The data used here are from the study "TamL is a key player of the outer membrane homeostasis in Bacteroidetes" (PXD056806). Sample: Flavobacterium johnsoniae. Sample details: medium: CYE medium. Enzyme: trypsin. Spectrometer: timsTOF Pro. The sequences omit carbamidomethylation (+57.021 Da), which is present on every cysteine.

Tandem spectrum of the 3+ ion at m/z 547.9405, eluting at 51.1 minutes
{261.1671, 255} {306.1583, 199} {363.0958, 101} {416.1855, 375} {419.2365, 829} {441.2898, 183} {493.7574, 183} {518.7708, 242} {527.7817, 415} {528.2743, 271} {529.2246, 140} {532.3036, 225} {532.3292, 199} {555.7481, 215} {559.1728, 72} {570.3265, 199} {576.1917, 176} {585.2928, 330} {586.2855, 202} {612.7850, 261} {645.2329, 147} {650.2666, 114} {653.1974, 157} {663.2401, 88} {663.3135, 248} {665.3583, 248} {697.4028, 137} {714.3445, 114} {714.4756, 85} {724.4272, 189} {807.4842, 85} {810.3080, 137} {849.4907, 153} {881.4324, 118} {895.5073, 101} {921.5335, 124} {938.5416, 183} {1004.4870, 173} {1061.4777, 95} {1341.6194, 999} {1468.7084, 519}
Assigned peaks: y3 (419.2365), y4 (532.3292), y6 (807.4842), y8^2 (527.7817), y9^2 (585.2928), y11 (1341.6194), b10^2 (555.7481), y8-H2O^2 (518.7708), int DCS (363.0958)
Candidate sequences: {"ATKGDDCSFKLPFR": "90%"}
Mods: only the fixed ones
Elemental formula: C72H112N20O22S
Error: +1.0 ppm
Explained intensity: 37%
Neutral mass: 1640.800 Da